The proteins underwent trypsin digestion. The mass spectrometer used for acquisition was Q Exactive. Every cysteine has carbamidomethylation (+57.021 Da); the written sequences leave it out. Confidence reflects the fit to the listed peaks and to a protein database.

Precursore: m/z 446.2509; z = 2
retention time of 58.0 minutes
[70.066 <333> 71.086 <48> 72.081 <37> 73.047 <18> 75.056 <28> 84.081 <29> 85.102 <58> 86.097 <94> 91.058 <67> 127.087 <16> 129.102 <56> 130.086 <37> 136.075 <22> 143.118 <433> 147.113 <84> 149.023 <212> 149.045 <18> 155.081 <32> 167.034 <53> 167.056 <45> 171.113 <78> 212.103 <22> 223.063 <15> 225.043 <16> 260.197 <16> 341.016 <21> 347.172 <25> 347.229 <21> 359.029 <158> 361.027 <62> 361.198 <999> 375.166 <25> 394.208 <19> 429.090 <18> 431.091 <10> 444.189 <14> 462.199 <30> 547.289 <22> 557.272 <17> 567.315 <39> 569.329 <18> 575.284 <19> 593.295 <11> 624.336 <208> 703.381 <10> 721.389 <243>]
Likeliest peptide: GIPGGYSLK
How sure: confident, 99%
Close rivals: n/a
Molecular formula: C41H66N10O12
Precursor error: +1.2 ppm
Explained intensity: 74%
Bonds covered: 6 of 8
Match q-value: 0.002
Protein: Secreted cystatin, putative (8053082, B7PKZ0)
Residues: 21-29
Protein's organism: Ixodes scapularis
Cleavage: one end was not made by the enzyme
Peaks accounted for: {"147.113": "y1", "260.197": "y2", "347.229": "y3", "567.315": "y5", "624.336": "y6", "721.389": "y7", "361.198": "y7^2+", "171.113": "b2", "129.102": "y1-H2O", "130.086": "y1-NH3", "703.381": "y7-H2O", "143.118": "a2", "127.087": "PG-CO internal", "155.081": "PG internal", "212.103": "PGG internal", "375.166": "PGGY internal", "462.199": "PGGYS internal", "575.284": "PGGYSL internal", "70.066": "P immonium", "84.081": "K-NH3 immonium", "86.097": "L/I immonium", "136.075": "Y immonium"}